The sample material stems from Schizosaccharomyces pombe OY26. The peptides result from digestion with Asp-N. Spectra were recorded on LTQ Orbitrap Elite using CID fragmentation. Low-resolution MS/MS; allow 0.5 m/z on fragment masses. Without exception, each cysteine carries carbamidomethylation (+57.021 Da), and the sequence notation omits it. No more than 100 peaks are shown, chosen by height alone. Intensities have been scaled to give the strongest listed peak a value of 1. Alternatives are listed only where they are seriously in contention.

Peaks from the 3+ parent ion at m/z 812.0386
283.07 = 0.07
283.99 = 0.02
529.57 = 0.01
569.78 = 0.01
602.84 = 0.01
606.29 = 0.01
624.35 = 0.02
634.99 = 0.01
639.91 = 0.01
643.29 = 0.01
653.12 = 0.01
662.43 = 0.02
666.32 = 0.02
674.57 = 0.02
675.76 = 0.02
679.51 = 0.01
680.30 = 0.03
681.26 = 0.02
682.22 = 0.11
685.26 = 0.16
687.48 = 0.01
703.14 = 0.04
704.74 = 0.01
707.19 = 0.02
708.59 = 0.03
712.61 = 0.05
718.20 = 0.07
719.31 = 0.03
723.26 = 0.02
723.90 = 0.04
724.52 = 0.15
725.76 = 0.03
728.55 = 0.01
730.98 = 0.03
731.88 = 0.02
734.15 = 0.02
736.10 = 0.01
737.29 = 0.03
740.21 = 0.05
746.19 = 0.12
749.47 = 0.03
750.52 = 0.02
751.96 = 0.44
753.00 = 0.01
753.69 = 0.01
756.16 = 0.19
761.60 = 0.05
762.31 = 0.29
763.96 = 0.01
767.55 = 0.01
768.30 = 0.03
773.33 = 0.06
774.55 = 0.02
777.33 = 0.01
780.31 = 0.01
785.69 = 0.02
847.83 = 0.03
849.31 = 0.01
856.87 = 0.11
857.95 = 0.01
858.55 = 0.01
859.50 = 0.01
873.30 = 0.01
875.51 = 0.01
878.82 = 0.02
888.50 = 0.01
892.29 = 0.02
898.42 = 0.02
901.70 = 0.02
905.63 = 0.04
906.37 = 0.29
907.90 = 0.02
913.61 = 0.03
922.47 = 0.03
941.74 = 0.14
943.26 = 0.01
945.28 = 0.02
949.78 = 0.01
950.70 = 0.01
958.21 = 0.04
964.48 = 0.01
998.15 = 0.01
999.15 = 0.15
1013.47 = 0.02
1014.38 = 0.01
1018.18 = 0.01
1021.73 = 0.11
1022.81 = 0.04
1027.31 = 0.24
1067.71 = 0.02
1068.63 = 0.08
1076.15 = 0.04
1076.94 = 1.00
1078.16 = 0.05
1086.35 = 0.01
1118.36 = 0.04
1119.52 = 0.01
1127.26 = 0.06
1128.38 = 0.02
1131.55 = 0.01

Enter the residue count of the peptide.
23 residues.

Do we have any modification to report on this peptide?
Nope.

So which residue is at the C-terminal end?
Y, that is, tyrosine.

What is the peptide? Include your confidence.
DVCARCQGGNNAGHTIVANGVTY (prob. 0.99)

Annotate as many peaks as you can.
y2	283.07
y6	624.35
b20 3+	685.26
b14 2+	749.47
b22 3+	751.96
b6	762.31
b16 2+	856.87
b17 2+	906.37
b18 2+	941.74
y20-H2O 2+	1021.73
b20 2+	1027.31
b21 2+	1076.94
b10	1118.36
b10 M+1	1119.52
b22 2+	1127.26